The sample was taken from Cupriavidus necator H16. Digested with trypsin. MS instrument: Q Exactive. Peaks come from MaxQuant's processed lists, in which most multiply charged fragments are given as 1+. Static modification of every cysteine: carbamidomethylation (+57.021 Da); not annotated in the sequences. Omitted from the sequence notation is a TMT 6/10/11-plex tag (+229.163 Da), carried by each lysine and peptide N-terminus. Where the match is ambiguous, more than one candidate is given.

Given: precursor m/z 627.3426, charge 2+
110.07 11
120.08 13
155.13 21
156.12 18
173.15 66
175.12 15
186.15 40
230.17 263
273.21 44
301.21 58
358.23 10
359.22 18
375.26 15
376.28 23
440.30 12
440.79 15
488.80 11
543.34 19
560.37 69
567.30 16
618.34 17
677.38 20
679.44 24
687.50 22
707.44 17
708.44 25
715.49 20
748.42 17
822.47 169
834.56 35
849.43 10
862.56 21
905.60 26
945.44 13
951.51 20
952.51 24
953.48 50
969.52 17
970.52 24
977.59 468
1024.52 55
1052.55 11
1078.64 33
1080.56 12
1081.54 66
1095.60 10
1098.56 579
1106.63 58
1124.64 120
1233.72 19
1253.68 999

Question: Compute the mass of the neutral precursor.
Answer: Evaluating 2 × (m/z − 1.00728) gives 1252.671 Da.

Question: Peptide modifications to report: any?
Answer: None to report.

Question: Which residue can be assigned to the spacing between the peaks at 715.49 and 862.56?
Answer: The gap is 147.07, which matches phenylalanine (F), residue mass 147.07.

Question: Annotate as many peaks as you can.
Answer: y6+ = 953.48, b1+ = 301.21, b2+ = 358.23, b3+ = 715.49, b4+ = 862.56, b5+ = 977.59, b6+ = 1106.63, a1+ = 273.21, a3+ = 687.50, a4+ = 834.56, a6+ = 1078.64, parent-H2O++ = 618.34, parent+ = 1253.68, int GKFD = 677.38, imm(F) = 120.08, whole tag = 230.17

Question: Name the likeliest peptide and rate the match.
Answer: AGKFDEE [0.95]